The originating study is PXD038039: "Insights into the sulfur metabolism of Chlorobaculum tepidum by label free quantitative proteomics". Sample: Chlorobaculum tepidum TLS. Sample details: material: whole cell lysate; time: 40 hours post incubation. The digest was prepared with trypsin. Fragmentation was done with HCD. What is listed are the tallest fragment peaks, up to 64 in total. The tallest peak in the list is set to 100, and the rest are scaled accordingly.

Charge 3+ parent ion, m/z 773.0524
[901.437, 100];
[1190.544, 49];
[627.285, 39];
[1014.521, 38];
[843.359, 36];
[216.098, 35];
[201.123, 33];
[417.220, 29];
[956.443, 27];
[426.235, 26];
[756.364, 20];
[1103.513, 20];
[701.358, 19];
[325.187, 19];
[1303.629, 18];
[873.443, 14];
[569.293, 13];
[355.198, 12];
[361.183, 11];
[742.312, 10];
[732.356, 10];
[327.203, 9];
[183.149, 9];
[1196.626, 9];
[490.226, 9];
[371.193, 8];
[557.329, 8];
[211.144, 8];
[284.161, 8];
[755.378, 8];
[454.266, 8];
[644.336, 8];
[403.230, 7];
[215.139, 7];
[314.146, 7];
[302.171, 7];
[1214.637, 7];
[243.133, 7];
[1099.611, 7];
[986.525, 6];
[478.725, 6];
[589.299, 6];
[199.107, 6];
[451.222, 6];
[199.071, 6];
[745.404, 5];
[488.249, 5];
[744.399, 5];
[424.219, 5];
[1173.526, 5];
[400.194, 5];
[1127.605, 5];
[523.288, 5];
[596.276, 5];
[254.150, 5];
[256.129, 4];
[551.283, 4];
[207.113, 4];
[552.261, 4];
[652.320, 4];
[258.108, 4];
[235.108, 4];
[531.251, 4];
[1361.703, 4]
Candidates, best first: {"[Acetyl]-LDKQRM[Oxidation]AILNTQGADSQVDR": 0.60}
Peak identities:
- 243.133: a2
- 652.320: y12++
- 1173.526: y11-NH3
- 1190.544: y11
- 1303.629: y12